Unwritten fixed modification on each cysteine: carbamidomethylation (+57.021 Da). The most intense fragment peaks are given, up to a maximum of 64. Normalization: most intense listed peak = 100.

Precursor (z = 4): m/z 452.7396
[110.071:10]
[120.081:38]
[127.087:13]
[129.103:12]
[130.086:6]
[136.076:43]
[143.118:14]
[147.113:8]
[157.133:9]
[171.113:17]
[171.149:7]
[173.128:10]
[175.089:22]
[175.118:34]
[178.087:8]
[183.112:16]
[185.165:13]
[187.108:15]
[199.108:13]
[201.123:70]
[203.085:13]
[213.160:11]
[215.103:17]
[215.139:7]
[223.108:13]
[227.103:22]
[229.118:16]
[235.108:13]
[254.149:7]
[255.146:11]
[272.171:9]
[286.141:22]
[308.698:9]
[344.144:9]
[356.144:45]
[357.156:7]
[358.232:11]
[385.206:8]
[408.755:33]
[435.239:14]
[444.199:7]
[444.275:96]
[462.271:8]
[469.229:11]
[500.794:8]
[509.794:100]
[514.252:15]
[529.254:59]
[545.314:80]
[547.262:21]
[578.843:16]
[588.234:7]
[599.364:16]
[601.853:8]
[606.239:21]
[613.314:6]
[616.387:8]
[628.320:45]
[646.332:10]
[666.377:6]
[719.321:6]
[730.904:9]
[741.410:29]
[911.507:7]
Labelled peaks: {"y1": 175.118, "y5": 616.387, "y5 2+": 308.698, "y6 2+": 358.232, "y7 2+": 408.755, "y8 2+": 444.275, "y9 2+": 509.794, "y10 2+": 545.314, "y11 2+": 601.853, "y12 2+": 666.377, "y13 2+": 730.904, "b5": 606.239, "b6": 719.321, "y5-NH3": 599.364, "y9-H2O 2+": 500.794, "b5-H2O": 588.234, "a2": 223.108, "int(TV-CO)": 173.128, "int(AM-CO)": 175.089, "int(TV-H2O)": 183.112, "int(PE-CO)": 199.108, "int(TV)": 201.123, "int(AM)": 203.085, "int(PE)": 227.103, "int(PEE)": 356.144, "int(PEEI)": 469.229, "immonium Y": 136.076}
Assignment: YSPEEIAMATVTALRR (99%)
Molecular formula: C78H130N22O25S
Theoretical neutral mass: 1806.9298 Da
Matched intensity: 57%
Protein match: Fructose-bisphosphate aldolase C (Aldoc, P05063)
Position in protein: 244-259
Organism: Mus musculus
Stretches of unproven order: Y1-P3, T12-R15

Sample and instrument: Species in the dataset: Homo sapiens and Mus musculus. Digestion protease: trypsin. Fragmentation type: HCD.